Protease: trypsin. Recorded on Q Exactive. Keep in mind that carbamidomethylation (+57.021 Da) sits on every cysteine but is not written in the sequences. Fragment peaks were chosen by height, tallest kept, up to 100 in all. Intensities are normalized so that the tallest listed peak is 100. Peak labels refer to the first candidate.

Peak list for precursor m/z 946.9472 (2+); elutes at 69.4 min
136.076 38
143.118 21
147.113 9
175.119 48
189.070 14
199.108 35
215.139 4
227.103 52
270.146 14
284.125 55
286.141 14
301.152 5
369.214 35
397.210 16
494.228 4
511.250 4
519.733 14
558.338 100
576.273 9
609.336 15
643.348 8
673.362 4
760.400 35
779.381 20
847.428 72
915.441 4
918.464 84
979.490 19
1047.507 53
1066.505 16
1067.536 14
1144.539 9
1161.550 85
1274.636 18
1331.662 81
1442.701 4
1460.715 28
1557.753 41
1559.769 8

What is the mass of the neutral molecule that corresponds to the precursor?
By the relation M = (m/z − 1.00728) × 2, M is 1891.880 Da.

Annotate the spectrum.
175.119 = y1 +R, 558.338 = y5, 673.362 = y6 +D, 760.400 = y7 +S, 847.428 = y8 +S, 918.464 = y9 +A, 1047.507 = y10 +E, 1161.550 = y11 +N, 1274.636 = y12 +L, 1331.662 = y13 +G, 1557.753 = y15 +PE, 779.381 = y15²⁺, 189.070 = b2 +MG, 1442.701 = y14-H2O, 199.108 = internal PE-CO, 227.103 = internal PE, 284.125 = internal PEG, 397.210 = internal PEGL, 511.250 = internal PEGLN

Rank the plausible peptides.
MGFPEGLNEASSDGNVLR
Confidence: 0.99

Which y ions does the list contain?
y1, y5, y6, y7, y8, y9, y10, y11, y12, y13 and y15.

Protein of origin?
Calcium-transporting ATPase 4, endoplasmic reticulum-type (ECA4, Q9XES1), residues 477 to 494; the same sequence is also encoded elsewhere (other genes: 3).

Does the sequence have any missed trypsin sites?
Count: 0.

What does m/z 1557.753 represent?
The peak at m/z 1557.753 comes from y15, that is, the last 15 residues (PEGLNEASSDGNVLR), charge 1+.